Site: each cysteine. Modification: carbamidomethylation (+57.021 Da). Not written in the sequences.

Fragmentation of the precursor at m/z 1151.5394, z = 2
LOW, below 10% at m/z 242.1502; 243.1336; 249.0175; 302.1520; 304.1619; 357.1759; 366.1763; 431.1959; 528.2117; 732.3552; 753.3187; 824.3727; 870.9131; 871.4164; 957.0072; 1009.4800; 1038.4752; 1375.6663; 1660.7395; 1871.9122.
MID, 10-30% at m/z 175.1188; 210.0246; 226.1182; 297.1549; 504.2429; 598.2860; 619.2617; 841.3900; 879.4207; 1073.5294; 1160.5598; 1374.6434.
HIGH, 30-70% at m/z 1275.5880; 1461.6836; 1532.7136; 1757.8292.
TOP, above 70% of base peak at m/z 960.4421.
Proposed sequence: GMLENPQASVDSLPMLDAEER, probability 99%
Modifications: none; Mass error: +1.1 ppm; Protein: Probable non-ribosomal peptide synthetase (PA2402, Q9I179)
Assigned peaks:
y1 +R: 175.1188
y2 +E: 304.1619
y4 +AE: 504.2429
y5 +D: 619.2617
y6 +L: 732.3552
y8 +PM: 960.4421
y9 +L: 1073.5294
y10 +S: 1160.5598
y11 +D: 1275.5880
y12 +V: 1374.6434
y13 +S: 1461.6836
y14 +A: 1532.7136
y16 +PQ: 1757.8292
y16^2+: 879.4207
b3 +GML: 302.1520
b4 +E: 431.1959
b8: 841.3900
y16-NH3^2+: 870.9131
b5-NH3: 528.2117
b7-NH3: 753.3187
b8-NH3: 824.3727
b10-H2O: 1009.4800
internal PQ: 226.1182
internal LE: 243.1336
internal PQA: 297.1549
internal LEN: 357.1759
internal PQASVD: 598.2860
y16-NH3^2+ isotope: 871.4164

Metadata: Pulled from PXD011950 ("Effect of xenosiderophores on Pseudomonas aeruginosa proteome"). Origin (species): Pseudomonas aeruginosa PAO1. Conditions of this sample: strain: PAO1; material: cell lysate; medium: iron-starvation medium. Cleavage enzyme: trypsin. MS instrument: Q Exactive.